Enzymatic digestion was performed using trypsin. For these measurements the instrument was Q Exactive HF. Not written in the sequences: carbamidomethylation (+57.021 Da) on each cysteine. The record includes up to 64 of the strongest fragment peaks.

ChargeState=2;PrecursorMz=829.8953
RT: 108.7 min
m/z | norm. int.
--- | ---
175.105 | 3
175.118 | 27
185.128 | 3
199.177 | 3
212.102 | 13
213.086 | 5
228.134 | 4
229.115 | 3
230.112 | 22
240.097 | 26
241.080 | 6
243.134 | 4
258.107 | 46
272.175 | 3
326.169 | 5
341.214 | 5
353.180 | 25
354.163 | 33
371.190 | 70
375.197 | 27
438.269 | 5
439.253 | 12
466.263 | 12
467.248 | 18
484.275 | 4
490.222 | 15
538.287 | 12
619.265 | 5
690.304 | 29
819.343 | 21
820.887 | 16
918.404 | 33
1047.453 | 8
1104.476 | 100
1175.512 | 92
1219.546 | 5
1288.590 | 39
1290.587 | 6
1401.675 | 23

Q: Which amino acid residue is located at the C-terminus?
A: Arginine (R).

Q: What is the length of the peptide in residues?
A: Number of residues: 15.

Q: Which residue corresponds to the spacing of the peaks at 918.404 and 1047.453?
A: The gap amounts to 129.049; the matching residue is glutamate (E) at residue mass 129.043.

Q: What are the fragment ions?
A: 175.118 [y1], 375.197 [y3], 490.222 [y4], 619.265 [y5], 690.304 [y6], 819.343 [y7], 918.404 [y8], 1047.453 [y9], 1104.476 [y10], 1175.512 [y11], 1288.590 [y12], 1401.675 [y13], 258.107 [b2], 371.190 [b3], 484.275 [b4], 240.097 [b2-H2O], 241.080 [b2-NH3], 353.180 [b3-H2O], 354.163 [b3-NH3], 466.263 [b4-H2O], 467.248 [b4-NH3], 538.287 [b5-NH3], 230.112 [a2], 820.887 [precursor-H2O²⁺], 185.128 [int. LA], 229.115 [int. EV], 243.134 [int. EL]

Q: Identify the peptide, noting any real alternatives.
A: QELLAGEVEAEDAER (99%)

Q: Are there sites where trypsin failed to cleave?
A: Zero missed sites.

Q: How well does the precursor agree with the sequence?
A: The m/z should be 829.8970 in theory, so the error is -2.1 ppm.